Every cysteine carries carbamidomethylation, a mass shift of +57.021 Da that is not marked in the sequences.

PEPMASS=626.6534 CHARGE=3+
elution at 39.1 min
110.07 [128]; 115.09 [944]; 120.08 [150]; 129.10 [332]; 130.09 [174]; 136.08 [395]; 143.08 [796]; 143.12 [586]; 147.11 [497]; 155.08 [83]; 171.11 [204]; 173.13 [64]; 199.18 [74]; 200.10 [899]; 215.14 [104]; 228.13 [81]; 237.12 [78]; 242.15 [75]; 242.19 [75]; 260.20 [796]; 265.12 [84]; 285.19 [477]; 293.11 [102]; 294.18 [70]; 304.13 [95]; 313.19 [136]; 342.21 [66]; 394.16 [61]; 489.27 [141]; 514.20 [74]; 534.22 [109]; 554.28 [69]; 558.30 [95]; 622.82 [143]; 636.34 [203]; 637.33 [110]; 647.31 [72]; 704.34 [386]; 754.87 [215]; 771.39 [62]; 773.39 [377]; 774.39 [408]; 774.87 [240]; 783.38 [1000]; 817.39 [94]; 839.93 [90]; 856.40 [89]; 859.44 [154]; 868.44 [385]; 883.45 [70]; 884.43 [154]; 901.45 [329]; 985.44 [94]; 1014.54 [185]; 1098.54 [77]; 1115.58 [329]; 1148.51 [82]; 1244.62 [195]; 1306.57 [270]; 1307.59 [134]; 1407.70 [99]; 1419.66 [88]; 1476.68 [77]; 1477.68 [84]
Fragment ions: 110.07: imm. H, 115.09: a2+, 120.08: imm. F, 129.10: y1-H2O+, 130.09: y1-NH3+, 136.08: imm. Y, 143.08: b2+, 143.12: GL-CO internal, 147.11: y1+, 171.11: GL internal, 200.10: b3+, 215.14: TI internal, 228.13: GLG internal, 237.12: TY-CO internal, 242.15: IQ internal, 242.19: y2-H2O+, 260.20: y2+, 265.12: TY internal, 285.19: a4+, 293.11: YE internal, 313.19: b4+, 394.16: TYE internal, 489.27: y4+, 514.20: HFND internal, 558.30: y9++, 622.82: y10++, 636.34: y5+, 704.34: y11++, 754.87: y12++, 773.39: y6+, 774.39: y13-H2O++, 774.87: y13-NH3++, 783.38: y13++, 839.93: y14++, 859.44: y15-H2O++, 868.44: y15++, 883.45: y7-H2O+, 884.43: y7-NH3+, 901.45: y7+, 1014.54: y8+, 1098.54: y9-NH3+, 1115.58: y9+, 1244.62: y10+, 1407.70: y11+
First choice: AAGLGTYETIQHFNDIK
Chance of being right: 0.99
Mods: none; Elemental formula: C84H128N22O27; Precursor error: +3.4 ppm; Share of listed intensity explained: 87%; Backbone bonds with an ion: 14 of 16

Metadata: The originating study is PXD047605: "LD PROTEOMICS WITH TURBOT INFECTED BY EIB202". Sample: Scophthalmus maximus. Experimental condition: material: liver lipid droplets; time: 48 hours post-injection; treatment: PBS injection (control). Proteins were digested with trypsin. Instrument = Q Exactive HF; fragmentation = HCD.